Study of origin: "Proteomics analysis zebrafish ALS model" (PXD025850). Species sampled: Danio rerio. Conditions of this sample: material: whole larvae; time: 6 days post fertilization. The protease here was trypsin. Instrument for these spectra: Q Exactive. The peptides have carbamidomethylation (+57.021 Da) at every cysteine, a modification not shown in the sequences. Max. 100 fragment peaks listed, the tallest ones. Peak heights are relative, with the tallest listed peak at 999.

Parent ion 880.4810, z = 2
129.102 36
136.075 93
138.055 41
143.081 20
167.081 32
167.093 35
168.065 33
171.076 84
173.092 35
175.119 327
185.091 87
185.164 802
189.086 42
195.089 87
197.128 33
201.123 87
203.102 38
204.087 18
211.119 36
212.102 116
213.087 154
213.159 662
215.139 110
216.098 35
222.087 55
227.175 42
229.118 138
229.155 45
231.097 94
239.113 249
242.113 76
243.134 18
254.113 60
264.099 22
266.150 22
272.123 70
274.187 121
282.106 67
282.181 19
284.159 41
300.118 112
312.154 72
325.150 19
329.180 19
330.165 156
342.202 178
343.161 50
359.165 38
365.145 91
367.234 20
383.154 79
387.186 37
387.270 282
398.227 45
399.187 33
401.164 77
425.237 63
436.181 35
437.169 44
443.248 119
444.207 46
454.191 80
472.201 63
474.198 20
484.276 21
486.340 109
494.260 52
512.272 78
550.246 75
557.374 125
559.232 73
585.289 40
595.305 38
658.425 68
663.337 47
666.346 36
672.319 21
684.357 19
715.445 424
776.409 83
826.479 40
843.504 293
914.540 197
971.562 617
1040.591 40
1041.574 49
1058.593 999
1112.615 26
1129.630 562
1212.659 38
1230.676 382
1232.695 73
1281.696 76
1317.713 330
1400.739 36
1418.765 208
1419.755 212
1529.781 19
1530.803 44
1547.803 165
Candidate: LVETSTASGAQGTAVLVR
ID confidence: near certain
Monoisotopic mass: 1758.9476 Da | Precursor mass error: -0.1 ppm | Intensity explained: 71% | Cleavages seen: 16 of 17 | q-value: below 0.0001 | From protein: Gastrotropin (fabp6, Q6IMW5) | Species: Danio rerio
Matched peaks:
175.12 y1
274.19 y2
387.27 y3
486.34 y4
557.37 y5
658.43 y6
715.45 y7
843.50 y8
914.54 y9
971.56 y10
1058.59 y11
1129.63 y12
1230.68 y13
1317.71 y14
1418.77 y15
1547.80 y16
213.16 b2
342.20 b3
443.25 b4
826.48 y8-NH3
1040.59 y11-H2O
1041.57 y11-NH3
1212.66 y13-H2O
1400.74 y15-H2O
1529.78 y16-H2O
425.24 b4-H2O
512.27 b5-H2O
684.36 b7-H2O
185.16 a2
171.08 TS-H2O internal
173.09 TA internal
189.09 TS internal
201.12 VE-CO internal
203.10 ET-CO internal
213.09 ET-H2O internal
216.10 ASG internal
229.12 VE internal
231.10 ET internal
312.15 VET-H2O internal
329.18 GTAV internal
330.17 VET internal